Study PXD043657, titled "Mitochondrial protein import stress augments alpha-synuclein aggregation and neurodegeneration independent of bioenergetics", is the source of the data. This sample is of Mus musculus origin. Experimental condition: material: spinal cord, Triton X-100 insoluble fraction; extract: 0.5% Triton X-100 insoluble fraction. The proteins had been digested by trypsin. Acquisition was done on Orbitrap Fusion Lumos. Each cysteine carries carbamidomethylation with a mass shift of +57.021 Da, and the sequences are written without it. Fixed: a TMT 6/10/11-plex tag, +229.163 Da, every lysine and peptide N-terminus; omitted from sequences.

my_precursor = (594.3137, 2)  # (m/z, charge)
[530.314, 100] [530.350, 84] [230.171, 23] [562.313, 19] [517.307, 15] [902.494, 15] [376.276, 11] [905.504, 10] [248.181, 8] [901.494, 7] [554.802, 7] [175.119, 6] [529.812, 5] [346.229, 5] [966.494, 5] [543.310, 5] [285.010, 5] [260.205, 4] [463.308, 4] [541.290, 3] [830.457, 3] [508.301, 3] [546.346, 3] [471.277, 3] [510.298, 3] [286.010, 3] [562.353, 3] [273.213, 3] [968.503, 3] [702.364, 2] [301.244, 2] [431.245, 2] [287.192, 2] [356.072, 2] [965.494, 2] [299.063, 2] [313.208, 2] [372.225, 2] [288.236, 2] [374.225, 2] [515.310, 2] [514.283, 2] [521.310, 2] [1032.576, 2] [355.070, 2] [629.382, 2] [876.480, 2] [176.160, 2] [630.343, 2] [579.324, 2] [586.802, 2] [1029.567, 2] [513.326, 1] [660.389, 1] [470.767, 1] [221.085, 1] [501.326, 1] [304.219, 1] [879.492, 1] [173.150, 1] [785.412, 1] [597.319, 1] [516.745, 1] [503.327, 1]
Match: GSGM(+15.99)M(+15.99)SK (90%)
Modified residues: oxidation on M4 and oxidation on M5; Formula: C42[13C]8H88N10[15N]2O16S2; Calculated mass: 1186.6092 Da; Explained intensity: 17%; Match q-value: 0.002; Protein's organism: Mus musculus
Ions assigned: [(376.276, "y1"), (463.308, "y2"), (287.192, "b1"), (374.225, "b2"), (431.245, "b3"), (546.346, "y3-CH4SO"), (514.283, "b4-CH4SO"), (346.229, "a2"), (562.313, "p-CH4SO 2+"), (230.171, "intact tag")]